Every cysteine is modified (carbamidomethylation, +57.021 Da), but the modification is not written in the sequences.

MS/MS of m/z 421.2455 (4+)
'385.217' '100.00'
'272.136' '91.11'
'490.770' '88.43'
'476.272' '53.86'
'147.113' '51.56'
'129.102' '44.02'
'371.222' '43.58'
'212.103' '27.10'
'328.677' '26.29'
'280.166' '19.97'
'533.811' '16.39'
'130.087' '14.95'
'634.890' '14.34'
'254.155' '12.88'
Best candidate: RRN[Deamidated]DLIPNLLETVK (confidence 85%); alternatively other (confidence 15%)
Modified residues: deamidation on N3
Monoisotopic mass: 1680.9523 Da
Mass error: +0.4 ppm
From protein: LemA family protein (lemA, Q93D94)
Protein positions: 44-57
Assignments:
'385.217' '100.00' = b6++
'272.136' '91.11' = b4++
'490.770' '88.43' = b8++
'476.272' '53.86' = y4
'147.113' '51.56' = y1
'129.102' '44.02' = y1-H2O
'371.222' '43.58' = ?
'212.103' '27.10' = int(PN)
'328.677' '26.29' = b5++
'280.166' '19.97' = ?
'533.811' '16.39' = ?
'130.087' '14.95' = y1-NH3
'634.890' '14.34' = ?
'254.155' '12.88' = ?

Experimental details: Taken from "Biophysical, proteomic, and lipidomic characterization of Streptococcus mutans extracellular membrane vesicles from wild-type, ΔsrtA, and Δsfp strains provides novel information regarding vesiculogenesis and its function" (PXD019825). Biological source: Streptococcus mutans serotype C. Recorded for this sample: material: cytoplasmic membrane; medium: Terleckyj defined medium; genotype: sfp deletion. The peptides result from digestion with trypsin. Spectra from Q Exactive HF.